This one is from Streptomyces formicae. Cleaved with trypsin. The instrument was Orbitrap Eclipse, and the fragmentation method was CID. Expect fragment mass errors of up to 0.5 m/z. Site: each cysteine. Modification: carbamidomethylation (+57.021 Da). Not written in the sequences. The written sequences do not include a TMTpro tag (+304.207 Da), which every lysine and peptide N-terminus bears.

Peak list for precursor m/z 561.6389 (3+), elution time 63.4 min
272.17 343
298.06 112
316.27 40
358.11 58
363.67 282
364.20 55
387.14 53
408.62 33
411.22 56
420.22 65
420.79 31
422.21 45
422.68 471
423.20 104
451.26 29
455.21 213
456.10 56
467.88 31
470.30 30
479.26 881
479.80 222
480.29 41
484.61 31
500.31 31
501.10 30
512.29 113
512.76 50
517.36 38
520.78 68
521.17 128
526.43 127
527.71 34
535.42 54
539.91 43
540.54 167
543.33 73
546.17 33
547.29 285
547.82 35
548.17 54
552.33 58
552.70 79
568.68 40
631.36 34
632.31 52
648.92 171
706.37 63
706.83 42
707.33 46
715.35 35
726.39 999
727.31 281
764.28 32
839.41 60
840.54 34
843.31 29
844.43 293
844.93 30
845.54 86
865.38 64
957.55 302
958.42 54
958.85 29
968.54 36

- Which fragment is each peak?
  272.17 y(2) +PR | 387.14 y(3) +D | 500.31 y(4) +I | 726.39 y(6) +PE | 363.67 y(6)^2 | 839.41 y(7) +L | 420.22 y(7)^2 | 968.54 y(8) +E | 547.29 b(3) +NGA | 715.35 b(5) +PA | 844.43 b(6) +E | 422.68 b(6)^2 | 957.55 b(7) +L | 479.26 b(7)^2 | 648.92 b(10)^2 +PEI | 706.37 b(11)^2 +D | 727.31 y(6) M+1 | 840.54 y(7) M+1 | 958.42 b(7) M+1

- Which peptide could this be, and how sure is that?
  NGAPAELPEIDPR
ID confidence: 99%

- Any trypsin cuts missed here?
  No site was missed.

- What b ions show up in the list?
  b3, b5, b6, b7, b10 and b11.

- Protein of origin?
  DNA topoisomerase (ATP-hydrolyzing) (KY5_5972c, A0A291QGQ2), residues 786 to 798.